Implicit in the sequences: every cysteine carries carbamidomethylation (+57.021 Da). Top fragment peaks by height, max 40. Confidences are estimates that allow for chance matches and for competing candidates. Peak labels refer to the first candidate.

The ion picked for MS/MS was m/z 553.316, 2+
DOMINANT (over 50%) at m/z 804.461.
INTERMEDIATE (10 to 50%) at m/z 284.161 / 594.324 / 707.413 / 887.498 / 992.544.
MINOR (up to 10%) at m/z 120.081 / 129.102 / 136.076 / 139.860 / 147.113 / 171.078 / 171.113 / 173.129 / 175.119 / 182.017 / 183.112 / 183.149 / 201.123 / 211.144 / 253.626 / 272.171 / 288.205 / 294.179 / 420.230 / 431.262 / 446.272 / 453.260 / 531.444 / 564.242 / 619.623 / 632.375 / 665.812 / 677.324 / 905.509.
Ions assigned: y1 +K 147.113, y5 431.262, y6 +Y 594.324, y7 +I 707.413, y8 +P 804.461, y9 +T 905.509, y9^2 453.260, y10 +S 992.544, b2 +IS 201.123, y1-H2O 129.102, y9-H2O 887.498, b2-H2O 183.112, b3-H2O 284.161, a2 173.129, internal-PI-CO 183.149, internal-PI 211.144, immonium Y 136.076
Match: ISTPIYAGGVK (0.99)
Theoretical neutral mass: 1104.6179 Da; Backbone bonds with an ion: 7 of 10; Observed mass: 1104.617 Da; Order not shown by the fragments: A7-V10

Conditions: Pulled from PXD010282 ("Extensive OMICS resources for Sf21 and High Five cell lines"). The study's record names Spodoptera frugiperda and Trichoplusia ni. Sample conditions: strain: High Five; material: cells; extract: tryptic peptides, high pH reversed-phase prefractionated; method: MaxQuant Andromeda peak list, HCD FTMS. Proteolysis: trypsin. Fragments with a clear isotope pattern were recalculated as singly charged ions.